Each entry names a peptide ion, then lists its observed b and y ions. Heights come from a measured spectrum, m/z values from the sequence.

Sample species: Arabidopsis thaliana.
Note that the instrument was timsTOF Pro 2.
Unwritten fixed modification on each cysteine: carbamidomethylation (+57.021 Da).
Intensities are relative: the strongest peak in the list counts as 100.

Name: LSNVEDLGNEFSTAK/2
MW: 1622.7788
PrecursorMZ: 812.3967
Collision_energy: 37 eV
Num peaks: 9
315.166 57 b3
543.277 32 b5
553.298 39 y5
658.304 100 b6
853.405 46 y8
966.489 26 y9
1081.516 26 y10
1210.559 30 y11
1309.627 15 y12

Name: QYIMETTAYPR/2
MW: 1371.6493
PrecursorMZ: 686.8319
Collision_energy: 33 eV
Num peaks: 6
607.320 81 y5
708.367 38 y6
837.410 63 y7
968.451 76 y8
1081.535 100 y9
1244.598 44 y10

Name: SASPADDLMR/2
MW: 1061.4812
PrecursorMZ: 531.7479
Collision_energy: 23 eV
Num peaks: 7
419.243 80 y3
534.270 56 y4
649.297 94 y5
720.334 36 y6
817.387 100 y7
904.419 99 y8
975.456 48 y9

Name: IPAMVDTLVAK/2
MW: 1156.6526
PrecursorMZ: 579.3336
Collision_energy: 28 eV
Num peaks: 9
512.290 78 b5
531.350 100 y5
627.317 44 b6
646.377 56 y6
728.365 89 b7
745.445 36 y7
876.486 51 y8
947.523 54 y9
1044.576 62 y10

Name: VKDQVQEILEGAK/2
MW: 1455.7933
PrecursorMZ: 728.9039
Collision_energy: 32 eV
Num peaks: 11
343.198 70 b3
404.214 45 y4
570.325 47 b5
630.382 50 y6
759.425 13 y7
887.483 100 y8
940.510 49 b8
986.552 98 y9
1114.610 45 y10
1182.636 49 b10
1229.637 42 y11

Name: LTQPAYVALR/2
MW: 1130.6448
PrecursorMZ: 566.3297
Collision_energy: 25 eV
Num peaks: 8
343.198 42 b3
359.240 50 y3
458.309 43 y4
621.372 36 y5
692.409 11 y6
789.462 100 y7
917.520 20 y8
1018.568 40 y9

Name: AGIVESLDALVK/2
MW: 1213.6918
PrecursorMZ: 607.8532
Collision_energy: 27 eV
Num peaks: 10
341.218 58 b4
359.265 66 y3
430.302 100 y4
470.261 88 b5
557.293 65 b6
658.413 41 y6
745.445 18 y7
874.488 72 y8
973.556 78 y9
1143.662 77 y11

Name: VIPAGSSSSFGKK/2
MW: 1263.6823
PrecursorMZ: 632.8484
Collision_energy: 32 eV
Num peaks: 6
653.362 87 y6
740.394 87 y7
827.426 80 y8
884.447 38 y9
955.484 100 y10
1052.537 39 y11

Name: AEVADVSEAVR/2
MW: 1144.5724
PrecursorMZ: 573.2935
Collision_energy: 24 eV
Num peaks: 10
300.155 77 b3
345.224 92 y3
474.267 52 y4
486.219 66 b5
561.299 20 y5
660.367 67 y6
672.320 83 b7
775.394 98 y7
846.432 75 y8
945.500 100 y9